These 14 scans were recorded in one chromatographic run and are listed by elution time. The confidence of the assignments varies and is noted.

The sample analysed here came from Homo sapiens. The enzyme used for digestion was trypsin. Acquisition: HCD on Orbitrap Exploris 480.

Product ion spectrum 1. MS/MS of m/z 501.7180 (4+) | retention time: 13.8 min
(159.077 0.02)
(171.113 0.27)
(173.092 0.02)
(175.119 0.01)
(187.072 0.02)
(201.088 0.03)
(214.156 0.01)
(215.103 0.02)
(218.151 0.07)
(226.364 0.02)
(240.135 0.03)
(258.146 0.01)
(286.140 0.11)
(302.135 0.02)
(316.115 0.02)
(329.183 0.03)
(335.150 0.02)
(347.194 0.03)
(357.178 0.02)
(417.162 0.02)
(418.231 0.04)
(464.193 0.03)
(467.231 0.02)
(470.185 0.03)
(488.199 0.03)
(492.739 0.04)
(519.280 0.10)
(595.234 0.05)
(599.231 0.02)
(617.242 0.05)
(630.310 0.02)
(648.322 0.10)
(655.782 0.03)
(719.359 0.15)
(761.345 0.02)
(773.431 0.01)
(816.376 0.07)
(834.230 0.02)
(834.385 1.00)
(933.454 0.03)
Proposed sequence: STHNC[Carbamidomethyl]DRPPSTGVMEC[Carbamidomethyl]R
Confidence: 0.90
Calculated monoisotopic mass: 2002.8408 Da
Mass error: +1.1 ppm
Explained intensity: 5%
Annotation: 595.234: y(4), 655.782: b(12)^2, 464.193: y(3), 335.150: y(2), 175.119: y(1)

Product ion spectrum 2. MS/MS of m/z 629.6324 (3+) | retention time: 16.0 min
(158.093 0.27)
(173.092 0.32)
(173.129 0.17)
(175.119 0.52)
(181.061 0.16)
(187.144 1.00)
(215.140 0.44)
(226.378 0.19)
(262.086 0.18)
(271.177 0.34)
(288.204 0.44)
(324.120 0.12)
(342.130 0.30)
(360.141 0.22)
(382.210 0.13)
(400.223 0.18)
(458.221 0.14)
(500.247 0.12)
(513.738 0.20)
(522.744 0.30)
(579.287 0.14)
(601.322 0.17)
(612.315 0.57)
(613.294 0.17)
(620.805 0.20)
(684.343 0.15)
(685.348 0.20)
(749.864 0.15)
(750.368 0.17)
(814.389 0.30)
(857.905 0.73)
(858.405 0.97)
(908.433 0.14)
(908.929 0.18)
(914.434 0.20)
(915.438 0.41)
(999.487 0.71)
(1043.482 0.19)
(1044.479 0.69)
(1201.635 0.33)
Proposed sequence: ATSEC[Carbamidomethyl]HPEELKETVEK
Confidence: 0.90
Calculated monoisotopic mass: 1885.8728 Da
Mass error: +1.4 ppm
Explained intensity: 28%
Annotation: 858.405: y(14)^2 isotope, 857.905: y(14)^2, 1201.635: y(10), 173.092: b(2), 814.389: y(13)^2, 908.929: y(15)^2 isotope, 601.322: y(10)^2, 750.368: y(12)^2 isotope, 749.864: y(12)^2, 908.433: y(15)^2

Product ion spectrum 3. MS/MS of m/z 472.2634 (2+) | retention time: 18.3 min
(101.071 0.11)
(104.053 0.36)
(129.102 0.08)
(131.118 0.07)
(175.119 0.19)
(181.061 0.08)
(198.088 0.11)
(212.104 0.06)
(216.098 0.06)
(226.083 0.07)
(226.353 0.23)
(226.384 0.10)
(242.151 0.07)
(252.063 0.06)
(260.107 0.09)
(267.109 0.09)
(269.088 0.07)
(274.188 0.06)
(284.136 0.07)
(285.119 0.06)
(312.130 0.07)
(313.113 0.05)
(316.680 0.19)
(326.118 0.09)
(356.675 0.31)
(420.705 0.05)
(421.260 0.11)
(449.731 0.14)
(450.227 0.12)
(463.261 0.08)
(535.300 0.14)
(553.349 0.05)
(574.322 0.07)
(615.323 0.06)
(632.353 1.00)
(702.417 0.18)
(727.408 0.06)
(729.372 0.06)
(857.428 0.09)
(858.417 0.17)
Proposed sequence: QQIALQDK
Confidence: 0.60
Annotation: 101.071: a(1), 463.261: parent-18^2, 129.102: y(1)-18, 574.322: y(5)

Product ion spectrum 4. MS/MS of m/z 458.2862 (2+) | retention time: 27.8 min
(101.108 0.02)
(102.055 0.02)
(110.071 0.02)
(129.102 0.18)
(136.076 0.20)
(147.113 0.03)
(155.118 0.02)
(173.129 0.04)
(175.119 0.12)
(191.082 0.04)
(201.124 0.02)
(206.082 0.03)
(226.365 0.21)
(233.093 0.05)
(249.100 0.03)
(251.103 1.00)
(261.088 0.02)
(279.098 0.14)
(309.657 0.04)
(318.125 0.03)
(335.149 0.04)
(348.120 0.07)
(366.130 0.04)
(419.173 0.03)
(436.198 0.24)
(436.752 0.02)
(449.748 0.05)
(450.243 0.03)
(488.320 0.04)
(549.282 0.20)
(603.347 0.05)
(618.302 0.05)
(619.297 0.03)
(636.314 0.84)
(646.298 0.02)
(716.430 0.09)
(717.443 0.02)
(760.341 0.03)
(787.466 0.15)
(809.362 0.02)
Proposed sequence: KALDSILR
Confidence: 0.90
Calculated monoisotopic mass: 914.5549 Da
Mass error: +3.2 ppm
Explained intensity: 11%
Annotation: 787.466: y(7), 175.119: y(1), 716.430: y(6), 603.347: y(5), 488.320: y(4), 101.108: a(1)

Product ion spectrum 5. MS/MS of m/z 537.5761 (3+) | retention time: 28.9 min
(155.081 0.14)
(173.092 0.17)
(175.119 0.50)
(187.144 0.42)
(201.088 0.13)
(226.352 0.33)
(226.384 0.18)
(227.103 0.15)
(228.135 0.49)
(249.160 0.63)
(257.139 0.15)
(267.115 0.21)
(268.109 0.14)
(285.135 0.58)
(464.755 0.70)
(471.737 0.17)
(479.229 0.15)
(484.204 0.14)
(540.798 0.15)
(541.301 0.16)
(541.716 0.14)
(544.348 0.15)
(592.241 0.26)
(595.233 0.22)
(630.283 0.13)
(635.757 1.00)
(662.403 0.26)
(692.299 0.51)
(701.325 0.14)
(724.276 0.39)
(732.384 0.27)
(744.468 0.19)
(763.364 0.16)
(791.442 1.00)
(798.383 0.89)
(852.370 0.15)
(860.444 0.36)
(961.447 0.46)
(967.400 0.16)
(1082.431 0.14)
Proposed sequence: GGLLSTDDKEEMC[Carbamidomethyl]R
Confidence: 0.99
Calculated monoisotopic mass: 1609.7076 Da
Mass error: -0.7 ppm
Explained intensity: 33%
Annotation: 635.757: y(10)^2, 692.299: y(11)^2, 175.119: y(1), 228.135: b(3), 724.276: y(5), 592.241: y(9)^2, 595.233: y(4), 967.400: y(7), 852.370: y(6), 484.204: y(7)^2, 541.716: y(8)^2, 1082.431: y(8), 630.283: b(12)-17^2

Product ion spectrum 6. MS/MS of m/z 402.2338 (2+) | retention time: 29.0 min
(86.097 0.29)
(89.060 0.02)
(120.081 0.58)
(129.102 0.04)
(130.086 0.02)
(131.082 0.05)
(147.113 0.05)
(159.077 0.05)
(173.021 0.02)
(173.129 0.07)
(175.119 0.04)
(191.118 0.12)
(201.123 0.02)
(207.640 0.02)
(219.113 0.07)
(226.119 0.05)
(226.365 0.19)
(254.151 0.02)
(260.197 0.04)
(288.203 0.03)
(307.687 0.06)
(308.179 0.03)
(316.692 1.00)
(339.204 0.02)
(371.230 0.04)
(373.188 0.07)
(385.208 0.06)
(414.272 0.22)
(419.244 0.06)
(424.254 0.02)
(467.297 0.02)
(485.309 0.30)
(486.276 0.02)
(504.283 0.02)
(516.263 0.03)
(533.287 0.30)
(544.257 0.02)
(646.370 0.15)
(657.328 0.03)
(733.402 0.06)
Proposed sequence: KAASGEIK
Confidence: 0.75
Annotation: 533.287: y(5), 86.097: imm L/I, 147.113: y(1), 260.197: y(2), 371.230: y(3)-18, 129.102: y(1)-18, 516.263: y(5)-17, 130.086: y(1)-17, 254.151: b(3)-17

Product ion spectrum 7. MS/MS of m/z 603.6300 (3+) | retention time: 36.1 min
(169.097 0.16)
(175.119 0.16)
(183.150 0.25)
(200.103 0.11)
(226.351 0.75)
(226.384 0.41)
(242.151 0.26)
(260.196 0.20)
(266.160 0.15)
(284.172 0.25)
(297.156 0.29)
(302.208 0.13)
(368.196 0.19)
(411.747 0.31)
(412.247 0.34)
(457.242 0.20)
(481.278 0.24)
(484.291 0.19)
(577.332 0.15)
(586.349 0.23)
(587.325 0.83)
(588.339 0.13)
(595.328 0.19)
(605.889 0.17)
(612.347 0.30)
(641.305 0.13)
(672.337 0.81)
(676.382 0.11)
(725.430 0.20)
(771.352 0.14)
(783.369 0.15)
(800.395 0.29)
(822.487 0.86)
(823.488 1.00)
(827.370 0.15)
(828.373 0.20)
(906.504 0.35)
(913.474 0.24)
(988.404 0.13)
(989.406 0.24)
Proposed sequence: APAQLC[Carbamidomethyl]EGC[Carbamidomethyl]PLQSLHK
Confidence: 0.99
Calculated monoisotopic mass: 1807.8709 Da
Mass error: -1.5 ppm
Explained intensity: 32%
Annotation: 822.487: y(7), 411.747: y(7)^2, 612.347: y(5), 297.156: internal PAQ, 284.172: y(2), 481.278: b(5), 725.430: y(6), 484.291: y(4), 368.196: b(4), 595.328: y(5)-17, 169.097: b(2), 827.370: b(8), 266.160: y(2)-18, 641.305: b(6), 676.382: internal PLQSLH

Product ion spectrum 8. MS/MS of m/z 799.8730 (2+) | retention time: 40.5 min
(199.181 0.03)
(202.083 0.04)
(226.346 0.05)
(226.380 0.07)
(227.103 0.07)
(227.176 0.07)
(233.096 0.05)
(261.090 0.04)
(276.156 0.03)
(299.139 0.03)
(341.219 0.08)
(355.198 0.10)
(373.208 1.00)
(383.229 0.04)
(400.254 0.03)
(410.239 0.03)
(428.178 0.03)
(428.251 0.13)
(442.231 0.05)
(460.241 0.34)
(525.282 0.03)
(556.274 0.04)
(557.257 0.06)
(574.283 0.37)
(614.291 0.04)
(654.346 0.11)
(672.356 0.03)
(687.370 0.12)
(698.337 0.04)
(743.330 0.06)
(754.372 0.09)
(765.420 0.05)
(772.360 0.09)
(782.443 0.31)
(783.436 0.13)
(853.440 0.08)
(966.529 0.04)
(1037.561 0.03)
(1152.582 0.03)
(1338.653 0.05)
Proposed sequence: MEGEDALVTQYQSK
Confidence: 0.90
Calculated monoisotopic mass: 1597.7294 Da
Mass error: +1.3 ppm
Explained intensity: 10%
Annotation: 754.372: y(6), 853.440: y(7), 1338.653: y(12), 233.096: a(2), 261.090: b(2), 966.529: y(8), 1152.582: y(10), 1037.561: y(9)

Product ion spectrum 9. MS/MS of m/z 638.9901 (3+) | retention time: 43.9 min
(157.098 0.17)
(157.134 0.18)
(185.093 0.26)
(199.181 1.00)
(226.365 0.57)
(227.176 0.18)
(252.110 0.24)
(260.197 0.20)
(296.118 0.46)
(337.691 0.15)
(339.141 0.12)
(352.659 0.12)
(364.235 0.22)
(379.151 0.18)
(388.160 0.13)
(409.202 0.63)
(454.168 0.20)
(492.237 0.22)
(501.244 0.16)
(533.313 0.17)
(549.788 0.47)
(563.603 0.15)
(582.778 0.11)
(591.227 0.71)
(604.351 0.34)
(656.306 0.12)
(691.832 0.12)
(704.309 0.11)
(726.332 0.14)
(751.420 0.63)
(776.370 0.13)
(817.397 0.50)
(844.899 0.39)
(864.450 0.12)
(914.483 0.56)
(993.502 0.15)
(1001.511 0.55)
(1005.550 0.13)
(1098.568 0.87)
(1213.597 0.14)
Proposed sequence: LIHNSHDPSYFAC[Carbamidomethyl]LIK
Confidence: 0.99
Calculated monoisotopic mass: 1913.9458 Da
Mass error: +1.4 ppm
Explained intensity: 74%
Annotation: 199.181: a(2), 1098.568: y(9), 751.420: y(6), 409.202: b(7)^2, 914.483: y(7), 1001.511: y(8), 817.397: b(7), 549.788: y(9)^2, 844.899: y(14)^2, 604.351: y(5), 185.093: internal PS, 252.110: internal HN, 492.237: b(9)-18^2, 364.235: b(3), 260.197: y(2), 454.168: internal NSHD, 227.176: b(2), 533.313: y(4), 157.098: internal PS-28, 501.244: b(9)^2, 563.603: y(14)^3, 1213.597: y(10), 776.370: y(13)^2, 691.832: b(12)^2, 656.306: b(11)^2, 339.141: internal HNS, 582.778: b(10)^2

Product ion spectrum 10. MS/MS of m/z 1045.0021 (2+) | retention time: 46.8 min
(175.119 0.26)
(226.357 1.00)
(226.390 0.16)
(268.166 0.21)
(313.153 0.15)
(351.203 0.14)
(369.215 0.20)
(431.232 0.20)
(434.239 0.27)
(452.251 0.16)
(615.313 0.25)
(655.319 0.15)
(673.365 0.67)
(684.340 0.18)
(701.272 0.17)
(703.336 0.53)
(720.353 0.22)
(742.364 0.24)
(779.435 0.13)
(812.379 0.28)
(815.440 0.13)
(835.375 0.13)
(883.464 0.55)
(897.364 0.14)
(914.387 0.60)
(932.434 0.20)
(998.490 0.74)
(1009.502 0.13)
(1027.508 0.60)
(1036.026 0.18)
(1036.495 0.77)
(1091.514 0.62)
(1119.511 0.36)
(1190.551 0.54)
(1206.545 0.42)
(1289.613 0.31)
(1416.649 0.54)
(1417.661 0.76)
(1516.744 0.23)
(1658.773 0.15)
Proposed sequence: RLQQELDDATMDLEQQR
Confidence: 0.90
Calculated monoisotopic mass: 2087.9906 Da
Mass error: -0.4 ppm
Explained intensity: 42%
Annotation: 1036.495: parent-17^2, 1417.661: b(12) isotope, 998.490: b(8), 673.365: y(5), 1091.514: y(9), 883.464: b(7), 1416.649: b(12), 1206.545: y(10), 175.119: y(1), 431.232: y(3), 1658.773: b(14)

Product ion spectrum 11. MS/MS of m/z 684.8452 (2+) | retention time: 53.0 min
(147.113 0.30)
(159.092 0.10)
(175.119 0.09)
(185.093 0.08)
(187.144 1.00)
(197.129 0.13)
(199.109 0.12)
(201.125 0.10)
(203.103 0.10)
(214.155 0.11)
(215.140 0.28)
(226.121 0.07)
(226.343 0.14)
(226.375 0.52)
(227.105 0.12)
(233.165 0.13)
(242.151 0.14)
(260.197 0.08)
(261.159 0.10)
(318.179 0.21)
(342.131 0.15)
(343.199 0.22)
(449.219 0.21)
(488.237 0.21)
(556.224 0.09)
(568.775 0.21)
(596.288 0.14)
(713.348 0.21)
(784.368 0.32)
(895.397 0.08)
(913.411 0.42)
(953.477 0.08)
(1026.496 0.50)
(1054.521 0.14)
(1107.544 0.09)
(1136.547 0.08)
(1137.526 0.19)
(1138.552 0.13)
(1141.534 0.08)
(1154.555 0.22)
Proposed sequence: TLQLETSFMGNK
Confidence: 0.99
Calculated monoisotopic mass: 1367.6755 Da
Mass error: +0.3 ppm
Explained intensity: 63%
Annotation: 187.144: a(2), 1026.496: y(9), 913.411: y(8), 784.368: y(7), 147.113: y(1), 215.140: b(2), 1154.555: y(10), 343.199: b(3), 568.775: y(10)-18^2, 318.179: y(3), 449.219: y(4), 1137.526: y(10)-17, 596.288: y(5), 242.151: internal LQ, 197.129: b(2)-18, 214.155: internal LQ-28, 261.159: y(2), 895.397: y(8)-18, 1136.547: y(10)-18

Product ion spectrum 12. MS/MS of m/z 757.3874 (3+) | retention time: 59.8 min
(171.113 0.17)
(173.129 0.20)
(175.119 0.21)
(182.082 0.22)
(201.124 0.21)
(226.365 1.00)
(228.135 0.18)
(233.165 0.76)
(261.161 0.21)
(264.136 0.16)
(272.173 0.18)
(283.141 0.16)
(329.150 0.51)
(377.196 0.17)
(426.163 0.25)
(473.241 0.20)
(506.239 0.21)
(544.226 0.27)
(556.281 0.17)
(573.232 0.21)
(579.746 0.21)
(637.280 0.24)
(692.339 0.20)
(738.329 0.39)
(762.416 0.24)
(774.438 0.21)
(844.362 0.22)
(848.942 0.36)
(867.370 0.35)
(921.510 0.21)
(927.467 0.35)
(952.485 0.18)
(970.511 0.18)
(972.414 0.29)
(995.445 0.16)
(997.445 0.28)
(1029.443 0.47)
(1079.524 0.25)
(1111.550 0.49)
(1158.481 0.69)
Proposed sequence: IGSTTNPFLDIPHDPNAAVYK
Confidence: 0.60
Annotation: 1111.550: y(10), 848.942: y(15)^2, 762.416: y(7), 556.281: y(10)^2, 171.113: b(2)

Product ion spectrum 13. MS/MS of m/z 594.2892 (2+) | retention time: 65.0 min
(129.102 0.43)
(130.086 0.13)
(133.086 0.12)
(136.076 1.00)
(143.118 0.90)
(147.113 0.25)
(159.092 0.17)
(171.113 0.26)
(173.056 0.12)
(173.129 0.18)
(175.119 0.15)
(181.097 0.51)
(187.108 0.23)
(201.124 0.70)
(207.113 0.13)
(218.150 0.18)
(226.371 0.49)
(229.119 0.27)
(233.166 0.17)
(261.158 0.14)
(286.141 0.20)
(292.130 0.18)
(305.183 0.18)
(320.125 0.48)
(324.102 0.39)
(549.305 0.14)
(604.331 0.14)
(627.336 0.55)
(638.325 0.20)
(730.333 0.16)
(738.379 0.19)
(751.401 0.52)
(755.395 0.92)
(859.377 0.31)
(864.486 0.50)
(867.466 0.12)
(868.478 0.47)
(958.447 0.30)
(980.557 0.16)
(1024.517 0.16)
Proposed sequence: YC[Carbamidomethyl]IFDLATGK
Confidence: 0.90
Calculated monoisotopic mass: 1186.5692 Da
Mass error: -4.5 ppm
Explained intensity: 31%
Annotation: 136.076: imm Y, 751.401: y(7), 864.486: y(8), 129.102: y(1)-18, 324.102: b(2), 147.113: y(1), 187.108: y(2)-17, 305.183: y(3), 1024.517: y(9), 604.331: y(6), 130.086: y(1)-17

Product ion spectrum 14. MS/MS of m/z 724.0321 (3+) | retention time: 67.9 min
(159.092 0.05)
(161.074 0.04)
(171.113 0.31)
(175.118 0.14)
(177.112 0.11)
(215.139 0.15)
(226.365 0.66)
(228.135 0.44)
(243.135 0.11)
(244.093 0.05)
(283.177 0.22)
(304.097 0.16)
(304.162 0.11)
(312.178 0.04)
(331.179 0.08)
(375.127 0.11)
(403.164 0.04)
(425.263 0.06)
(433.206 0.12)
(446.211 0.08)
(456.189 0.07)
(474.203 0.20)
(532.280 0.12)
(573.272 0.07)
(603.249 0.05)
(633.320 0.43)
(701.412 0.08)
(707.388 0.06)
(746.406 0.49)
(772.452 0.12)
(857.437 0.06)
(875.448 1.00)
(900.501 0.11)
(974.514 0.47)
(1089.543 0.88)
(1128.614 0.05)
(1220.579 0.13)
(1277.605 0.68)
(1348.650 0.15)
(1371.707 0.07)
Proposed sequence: LEENEAIDQDLQAYILHR
Confidence: 0.90
Calculated monoisotopic mass: 2169.0702 Da
Mass error: +2.0 ppm
Explained intensity: 11%
Annotation: 215.139: a(2), 175.118: y(1), 772.452: y(6), 900.501: y(7), 243.135: b(2), 701.412: y(5), 1371.707: y(11), 425.263: y(3), 1128.614: y(9), 312.178: y(2)
Probably co-isolated: VAGMDVELTVEER, 2+, precursor 724.35. Ions: 171.113: b(2), 228.135: b(3), 304.162: y(2), 433.206: y(3), 474.203: b(5), 573.272: b(6), 633.320: y(5), 746.406: y(6), 875.448: y(7), 974.514: y(8), 1089.543: y(9), 1220.579: y(10), 1277.605: y(11), 1348.650: y(12)